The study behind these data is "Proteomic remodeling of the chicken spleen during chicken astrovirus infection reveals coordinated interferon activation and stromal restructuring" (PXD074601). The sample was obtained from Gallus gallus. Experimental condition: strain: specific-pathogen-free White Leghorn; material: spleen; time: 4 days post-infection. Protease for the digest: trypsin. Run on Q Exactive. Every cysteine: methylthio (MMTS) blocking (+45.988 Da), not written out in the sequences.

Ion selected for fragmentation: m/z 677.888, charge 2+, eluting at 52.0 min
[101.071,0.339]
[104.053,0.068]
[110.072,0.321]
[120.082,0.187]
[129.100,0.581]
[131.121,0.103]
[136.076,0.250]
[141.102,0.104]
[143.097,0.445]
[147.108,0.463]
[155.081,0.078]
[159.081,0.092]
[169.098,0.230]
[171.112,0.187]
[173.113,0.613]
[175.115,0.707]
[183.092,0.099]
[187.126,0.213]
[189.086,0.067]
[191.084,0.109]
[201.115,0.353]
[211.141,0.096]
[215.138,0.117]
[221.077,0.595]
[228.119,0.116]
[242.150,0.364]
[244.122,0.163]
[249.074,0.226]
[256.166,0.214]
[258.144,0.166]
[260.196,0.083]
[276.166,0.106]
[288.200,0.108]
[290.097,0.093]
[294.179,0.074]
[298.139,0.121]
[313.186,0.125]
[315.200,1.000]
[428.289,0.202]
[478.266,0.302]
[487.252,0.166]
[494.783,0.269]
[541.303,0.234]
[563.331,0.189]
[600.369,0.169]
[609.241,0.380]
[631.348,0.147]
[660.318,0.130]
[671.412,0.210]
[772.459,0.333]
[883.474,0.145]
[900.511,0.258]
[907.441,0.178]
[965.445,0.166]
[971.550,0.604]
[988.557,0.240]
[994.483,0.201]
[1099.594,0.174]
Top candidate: AAIQAQTAATLPAK
Match probability: 99%
Runners-up: none found
Formula: C59H103N17O19; Protein match: Spectrin beta chain (SPTBN1, A0A1D5PJY1); Protein positions: 2177-2190; Protein's organism: Gallus gallus; Order taken from the database: A1-I3, A9-T10, P12-K14
Peak annotations:
315.20 y3
428.29 y4
600.37 y6
671.41 y7
772.46 y8
900.51 y9
971.55 y10
1099.59 y11
256.17 b3
883.47 y9-NH3
541.30 y11-H2O++
313.19 internal-AIQ
101.07 immonium Q